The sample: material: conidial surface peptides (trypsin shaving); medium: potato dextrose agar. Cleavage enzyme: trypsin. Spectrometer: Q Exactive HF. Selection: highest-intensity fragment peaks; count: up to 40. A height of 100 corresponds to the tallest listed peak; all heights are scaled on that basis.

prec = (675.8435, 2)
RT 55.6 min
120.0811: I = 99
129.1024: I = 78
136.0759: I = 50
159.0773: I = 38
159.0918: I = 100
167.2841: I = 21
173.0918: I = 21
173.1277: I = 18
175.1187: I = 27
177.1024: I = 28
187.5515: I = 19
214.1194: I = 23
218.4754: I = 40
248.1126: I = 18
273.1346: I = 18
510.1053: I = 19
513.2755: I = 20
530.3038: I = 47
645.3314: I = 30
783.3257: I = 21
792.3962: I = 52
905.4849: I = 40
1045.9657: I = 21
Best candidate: SATWLFDQVQR - 0.99
Formula: C61H91N17O18 | Error: -0.3 ppm | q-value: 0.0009 | Protein: Leucine aminopeptidase 1 (lap1, Q4W9P4) | Position in protein: 135-145 | Neutral mass: 1349.672 Da
Annotation: y1 at 175.1187, y4 at 530.3038, y5 at 645.3314, y6 at 792.3962, y7 at 905.4849, b2 at 159.0773, y4-NH3 at 513.2755, internal AT at 173.0918, imm. F at 120.0811, imm. W at 159.0918